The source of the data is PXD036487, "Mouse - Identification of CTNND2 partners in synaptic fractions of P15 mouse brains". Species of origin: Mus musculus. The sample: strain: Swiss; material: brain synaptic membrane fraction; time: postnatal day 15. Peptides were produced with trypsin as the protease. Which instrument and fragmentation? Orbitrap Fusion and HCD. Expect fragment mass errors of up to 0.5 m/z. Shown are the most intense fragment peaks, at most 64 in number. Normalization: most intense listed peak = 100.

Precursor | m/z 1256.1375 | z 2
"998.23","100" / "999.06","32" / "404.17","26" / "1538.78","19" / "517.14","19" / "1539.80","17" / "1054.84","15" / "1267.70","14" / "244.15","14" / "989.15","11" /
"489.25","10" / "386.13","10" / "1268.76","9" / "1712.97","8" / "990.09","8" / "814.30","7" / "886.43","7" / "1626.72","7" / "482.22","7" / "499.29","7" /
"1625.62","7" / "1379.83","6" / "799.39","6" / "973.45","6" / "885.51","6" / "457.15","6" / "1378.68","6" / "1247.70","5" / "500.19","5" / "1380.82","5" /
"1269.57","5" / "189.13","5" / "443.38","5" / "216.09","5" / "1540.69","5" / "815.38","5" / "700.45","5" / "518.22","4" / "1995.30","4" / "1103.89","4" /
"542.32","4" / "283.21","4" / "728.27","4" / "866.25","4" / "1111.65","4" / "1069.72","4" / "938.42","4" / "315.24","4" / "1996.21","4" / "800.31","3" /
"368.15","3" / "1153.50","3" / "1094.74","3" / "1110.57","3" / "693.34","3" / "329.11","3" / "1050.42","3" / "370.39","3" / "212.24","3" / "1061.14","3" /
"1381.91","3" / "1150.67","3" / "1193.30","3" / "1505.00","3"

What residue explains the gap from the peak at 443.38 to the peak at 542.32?
Delta = 98.94; match: valine (V) (residue mass 99.07).

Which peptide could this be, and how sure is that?
#1 STSQIPNASSPSSPTALANGTVQAPK, near certain, 99%

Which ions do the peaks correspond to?
189.13	b2
244.15	y2
315.24	y3
386.13	b4-H2O
404.17	b4
443.38	y4
489.25	a5
499.29	b5-H2O
517.14	b5
518.22	b5 iso1
542.32	y5
728.27	b7
799.39	b8
800.31	b8 iso1
814.30	y8
815.38	y8 iso1
885.51	y9
886.43	b9
973.45	b10
989.15	y21-H2O^2+
998.23	y21^2+
1054.84	y22^2+
1069.72	y11
1267.70	y13
1268.76	y13 iso1
1538.78	y16
1539.80	y16 iso1
1712.97	y18

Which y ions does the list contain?
y2, y3, y4, y5, y8, y9, y11, y13, y16, y18, y21 and y22.

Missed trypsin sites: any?
Count: 0.

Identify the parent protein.
Lysophospholipid acyltransferase LPCAT4 (Lpcat4, Q6NVG1), residues 495 to 520.

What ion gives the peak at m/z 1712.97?
At m/z 1712.97: y18, corresponding to the last 18 residues (SSPSSPTALANGTVQAPK), charge 1+.